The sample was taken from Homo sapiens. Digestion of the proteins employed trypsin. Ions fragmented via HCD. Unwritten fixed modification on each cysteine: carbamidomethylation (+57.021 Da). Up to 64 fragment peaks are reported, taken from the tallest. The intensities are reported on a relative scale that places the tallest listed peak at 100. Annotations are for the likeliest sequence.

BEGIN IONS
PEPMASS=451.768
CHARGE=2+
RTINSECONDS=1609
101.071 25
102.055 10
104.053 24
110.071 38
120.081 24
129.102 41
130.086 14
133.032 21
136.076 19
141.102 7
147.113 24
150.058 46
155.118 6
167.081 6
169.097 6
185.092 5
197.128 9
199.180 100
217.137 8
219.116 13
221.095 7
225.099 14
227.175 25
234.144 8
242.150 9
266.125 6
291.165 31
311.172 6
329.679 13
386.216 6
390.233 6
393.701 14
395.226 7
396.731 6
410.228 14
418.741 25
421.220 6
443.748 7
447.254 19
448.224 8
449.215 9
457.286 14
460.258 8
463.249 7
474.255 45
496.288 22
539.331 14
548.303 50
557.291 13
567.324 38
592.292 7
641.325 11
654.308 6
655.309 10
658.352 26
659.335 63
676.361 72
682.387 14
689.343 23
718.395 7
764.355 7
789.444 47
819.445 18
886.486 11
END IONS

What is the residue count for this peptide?
9 residues.

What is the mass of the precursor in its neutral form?
Multiplying (m/z − 1.00728) by 2 gives a neutral mass of 901.521 Da.

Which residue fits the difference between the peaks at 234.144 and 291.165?
A difference of 57.021 is observed; it matches glycine (G), residue mass 57.021.

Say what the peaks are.
y1	147.113
y2	234.144
y3	291.165
y4	390.233
y5	447.254
y6	548.303
y7	676.361
y8	789.444
y8^2	395.226
b2	227.175
y1-H2O	129.102
y1-NH3	130.086
y7-H2O	658.352
y7-NH3	659.335
y7-H2O^2	329.679
y8-H2O^2	386.216
a2	199.180
int LQ	242.150
Imm-Q	101.071

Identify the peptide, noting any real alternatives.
{"ILQTGVGSK": "99%"}

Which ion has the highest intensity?
The m/z 199.180 peak is a2, meaning the first 2 residues (IL), charge 1+, minus CO.